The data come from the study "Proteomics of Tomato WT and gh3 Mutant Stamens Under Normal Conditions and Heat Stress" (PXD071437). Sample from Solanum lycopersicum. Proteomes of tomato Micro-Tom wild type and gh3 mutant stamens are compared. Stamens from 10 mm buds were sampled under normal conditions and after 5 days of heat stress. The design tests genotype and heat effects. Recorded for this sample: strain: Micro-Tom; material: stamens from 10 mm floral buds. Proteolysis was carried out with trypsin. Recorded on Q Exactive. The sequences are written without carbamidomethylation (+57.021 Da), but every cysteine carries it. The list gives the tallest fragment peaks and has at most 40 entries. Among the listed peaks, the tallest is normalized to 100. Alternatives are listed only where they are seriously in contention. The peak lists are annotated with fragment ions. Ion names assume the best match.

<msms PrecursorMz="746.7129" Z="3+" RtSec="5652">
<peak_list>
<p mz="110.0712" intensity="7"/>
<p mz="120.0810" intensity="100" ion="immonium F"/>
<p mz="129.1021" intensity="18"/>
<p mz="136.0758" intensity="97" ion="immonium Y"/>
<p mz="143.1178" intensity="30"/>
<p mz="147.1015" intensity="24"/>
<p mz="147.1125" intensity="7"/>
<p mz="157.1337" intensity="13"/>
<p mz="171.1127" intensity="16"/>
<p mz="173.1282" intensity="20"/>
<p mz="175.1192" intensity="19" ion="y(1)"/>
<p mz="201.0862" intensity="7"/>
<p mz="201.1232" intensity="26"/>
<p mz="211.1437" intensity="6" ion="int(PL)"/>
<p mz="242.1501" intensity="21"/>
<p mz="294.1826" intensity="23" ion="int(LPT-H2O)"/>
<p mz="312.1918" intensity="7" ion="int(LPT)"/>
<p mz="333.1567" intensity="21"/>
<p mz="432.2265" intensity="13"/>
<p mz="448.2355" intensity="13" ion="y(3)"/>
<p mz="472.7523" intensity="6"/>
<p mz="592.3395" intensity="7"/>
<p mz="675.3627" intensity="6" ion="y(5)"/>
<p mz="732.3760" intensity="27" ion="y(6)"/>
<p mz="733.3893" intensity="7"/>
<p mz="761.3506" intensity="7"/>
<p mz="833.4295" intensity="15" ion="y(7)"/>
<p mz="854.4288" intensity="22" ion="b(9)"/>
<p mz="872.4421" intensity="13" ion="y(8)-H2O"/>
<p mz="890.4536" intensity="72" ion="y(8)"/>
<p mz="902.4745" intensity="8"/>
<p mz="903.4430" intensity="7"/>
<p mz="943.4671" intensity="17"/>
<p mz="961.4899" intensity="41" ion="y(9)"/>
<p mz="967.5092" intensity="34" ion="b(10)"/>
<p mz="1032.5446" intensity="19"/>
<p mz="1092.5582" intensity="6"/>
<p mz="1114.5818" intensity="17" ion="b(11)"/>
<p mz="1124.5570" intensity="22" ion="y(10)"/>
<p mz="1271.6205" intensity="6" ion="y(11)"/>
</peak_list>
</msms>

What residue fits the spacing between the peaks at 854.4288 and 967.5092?
The difference is 113.0804, which corresponds to leucine or isoleucine (L/I), residue mass 113.0841.

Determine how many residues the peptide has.
21 amino acid residues.

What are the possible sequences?
SPLPTATDAIFYAGTGNLLCR
Est. probability: 98%
Also possible: nothing close

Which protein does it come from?
Coatomer subunit alpha (LOC101251283, K4BVH7), residues 449 to 469.